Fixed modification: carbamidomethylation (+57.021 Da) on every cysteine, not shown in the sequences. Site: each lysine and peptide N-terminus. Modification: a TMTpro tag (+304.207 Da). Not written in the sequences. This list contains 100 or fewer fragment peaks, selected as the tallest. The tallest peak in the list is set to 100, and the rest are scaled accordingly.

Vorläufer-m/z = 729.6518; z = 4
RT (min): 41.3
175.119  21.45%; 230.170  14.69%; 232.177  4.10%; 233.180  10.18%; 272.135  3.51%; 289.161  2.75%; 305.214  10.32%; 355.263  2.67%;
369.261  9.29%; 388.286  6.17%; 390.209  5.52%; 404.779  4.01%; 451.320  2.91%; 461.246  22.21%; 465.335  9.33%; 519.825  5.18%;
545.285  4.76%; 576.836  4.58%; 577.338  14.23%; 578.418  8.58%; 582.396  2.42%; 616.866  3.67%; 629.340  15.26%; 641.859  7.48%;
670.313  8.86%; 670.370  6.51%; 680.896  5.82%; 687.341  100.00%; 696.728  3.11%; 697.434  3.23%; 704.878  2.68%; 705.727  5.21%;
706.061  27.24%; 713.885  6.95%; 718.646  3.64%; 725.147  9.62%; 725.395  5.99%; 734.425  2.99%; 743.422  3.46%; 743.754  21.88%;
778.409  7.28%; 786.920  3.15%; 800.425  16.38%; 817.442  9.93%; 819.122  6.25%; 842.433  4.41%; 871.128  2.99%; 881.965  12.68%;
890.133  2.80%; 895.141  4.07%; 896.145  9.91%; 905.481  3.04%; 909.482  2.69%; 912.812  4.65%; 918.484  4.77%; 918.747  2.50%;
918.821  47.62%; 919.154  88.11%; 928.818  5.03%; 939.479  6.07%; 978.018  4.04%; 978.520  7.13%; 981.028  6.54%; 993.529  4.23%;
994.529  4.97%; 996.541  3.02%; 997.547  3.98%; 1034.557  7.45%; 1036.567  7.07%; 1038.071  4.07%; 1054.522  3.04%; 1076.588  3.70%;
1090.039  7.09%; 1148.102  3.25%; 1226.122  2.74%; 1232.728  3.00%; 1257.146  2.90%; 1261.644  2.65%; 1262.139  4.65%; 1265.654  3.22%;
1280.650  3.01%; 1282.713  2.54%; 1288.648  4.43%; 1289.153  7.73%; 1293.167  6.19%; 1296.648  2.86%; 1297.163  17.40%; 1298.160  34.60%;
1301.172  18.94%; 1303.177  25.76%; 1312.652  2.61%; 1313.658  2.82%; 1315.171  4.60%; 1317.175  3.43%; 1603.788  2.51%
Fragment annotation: {"y1 +R": 175.119, "y2 +N": 289.161, "y3 +T": 390.209, "y4 +A": 461.246, "y6 +PE": 687.341, "y7 +I": 800.425, "y8 +K": 1232.728, "y8 2+": 616.866, "y9 2+ +Q": 680.896, "y12 2+ +GSE": 817.442, "y13 2+ +E": 881.965, "y14 2+ +D": 939.479, "y16 2+ +TE": 1054.522, "y17 2+ +A": 1090.039, "b1 2+ +K": 369.261, "b2 2+ +A": 404.779, "b4 2+ +TE": 519.825, "b5 2+ +D": 577.338, "b6 +E": 1282.713, "b6 2+": 641.859, "b7 2+ +G": 670.370, "b8 2+ +S": 713.885, "b9 2+ +E": 778.409, "b10 2+ +Q": 842.433, "b11 3+ +K": 706.061, "b12 3+ +I": 743.754, "b14 3+ +PE": 819.122, "y2-NH3": 272.135, "y6-NH3": 670.313, "b8-H2O 2+": 704.878, "precursor-H2O 4+": 725.147, "precursor-NH3 4+": 725.395, "cleaved tag": 305.214}
Possible sequences:
1) KATEDEGSEQKIPEATNR (99%)
Elemental formula: C105[13C]21H210N28[15N]6O43 | Bonds covered: 15 of 17 | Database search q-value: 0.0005 | Protein match: Antithrombin-III (SERPINC1, P01008) | Residues: 61-78 | Species: Homo sapiens

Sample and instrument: Sample: Homo sapiens. The digestion used trypsin. The peptide ions were fragmented by HCD; the mass spectrometer was Orbitrap Exploris 480.